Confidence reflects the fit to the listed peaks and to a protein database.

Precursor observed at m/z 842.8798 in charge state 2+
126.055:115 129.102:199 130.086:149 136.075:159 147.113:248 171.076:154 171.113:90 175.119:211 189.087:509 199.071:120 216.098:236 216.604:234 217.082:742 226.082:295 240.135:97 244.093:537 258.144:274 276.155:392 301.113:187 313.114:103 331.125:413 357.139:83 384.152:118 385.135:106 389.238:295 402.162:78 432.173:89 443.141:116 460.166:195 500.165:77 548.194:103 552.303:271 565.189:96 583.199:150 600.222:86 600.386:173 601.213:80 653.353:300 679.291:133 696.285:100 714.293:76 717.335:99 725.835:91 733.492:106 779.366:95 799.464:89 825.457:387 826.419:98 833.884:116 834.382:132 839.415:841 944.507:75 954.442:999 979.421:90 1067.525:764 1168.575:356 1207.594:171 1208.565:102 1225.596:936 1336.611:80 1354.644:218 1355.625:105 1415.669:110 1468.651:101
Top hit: SENEGTLDGETYIEK
Certainty: 0.99
Modified residues: none | Elemental formula: C70H109N17O31 | Theoretical neutral mass: 1683.7475 Da | Explained intensity: 75% | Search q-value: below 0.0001 | Protein match: Kinesin-like protein KIF13A (Kif13a, Q9EQW7) | Protein positions: 1318-1332 | Taxon: Mus musculus
What each peak is: y8 954.442 | y11 1225.596 | y7 839.415 | y9 1067.525 | b2 217.082 | EN internal 244.093 | a2 189.087 | b3 331.125 | y2 276.155 | y10 1168.575 | y5 653.353 | y3 389.238 | EN-H2O internal 226.082 | y2-H2O 258.144 | y4 552.303 | y1 147.113 | EN-CO internal 216.098 | y12 1354.644 | y1-H2O 129.102 | b4 460.166 | NEG internal 301.113 | y11-H2O 1207.594 | imm Y 136.075 | y1-NH3 130.086 | b2-H2O 199.071 | b4-NH3 443.141 | b3-H2O 313.114 | y11-NH3 1208.565 | y13-H2O(2+) 725.835 | a4 432.173 | b6-H2O 600.222 | b6-NH3 601.213 | NEGT internal 402.162 | b5-NH3 500.165 | b7-NH3 714.293

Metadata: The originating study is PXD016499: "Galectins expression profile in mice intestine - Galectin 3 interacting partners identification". Sample origin: Mus musculus. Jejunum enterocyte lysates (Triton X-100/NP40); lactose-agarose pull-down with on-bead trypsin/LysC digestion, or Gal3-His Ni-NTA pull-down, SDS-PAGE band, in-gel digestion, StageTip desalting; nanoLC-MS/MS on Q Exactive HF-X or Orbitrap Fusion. The sample: strain: C57BL/6; material: jejunum enterocytes. The digest was prepared with trypsin. For these spectra the fragmentation method was HCD.